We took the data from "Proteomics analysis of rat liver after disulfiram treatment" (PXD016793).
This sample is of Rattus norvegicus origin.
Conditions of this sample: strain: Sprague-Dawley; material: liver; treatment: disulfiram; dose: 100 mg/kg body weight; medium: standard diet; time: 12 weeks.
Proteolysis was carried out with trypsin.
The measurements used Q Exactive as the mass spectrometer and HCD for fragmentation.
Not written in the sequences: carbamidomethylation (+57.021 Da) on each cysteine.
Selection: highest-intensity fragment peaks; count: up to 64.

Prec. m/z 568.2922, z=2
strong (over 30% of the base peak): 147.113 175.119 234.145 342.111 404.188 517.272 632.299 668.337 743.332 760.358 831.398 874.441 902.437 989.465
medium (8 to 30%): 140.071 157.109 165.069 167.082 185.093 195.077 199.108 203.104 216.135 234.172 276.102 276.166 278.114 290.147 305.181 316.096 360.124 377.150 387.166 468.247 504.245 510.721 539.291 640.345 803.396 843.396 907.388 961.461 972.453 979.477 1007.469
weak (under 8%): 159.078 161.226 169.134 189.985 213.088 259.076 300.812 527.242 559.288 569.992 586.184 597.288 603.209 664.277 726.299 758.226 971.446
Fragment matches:
y1 +K: 147.113
y2 +S: 234.145
y3 +A: 305.181
y4 +Y: 468.247
y5 +E: 597.288
y9: 979.477
b5: 539.291
b6 +E: 668.337
b7 +Y: 831.398
b8 +A: 902.437
b9 +S: 989.465
y2-H2O: 216.135
y5-H2O²⁺: 290.147
y9-H2O: 961.461
b9-H2O: 971.446
b9-NH3: 972.453
a6: 640.345
a8: 874.441
precursor-H2O²⁺: 559.288
Interpretation: RPVGEEYASK 0.99
PTMs: none | Error: +2.6 ppm | Matched intensity: 42% | Bonds covered: 6 of 9 | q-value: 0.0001 | Species: Rattus norvegicus | Neutral mass: 1134.570 Da | Order taken from the database: P2-E5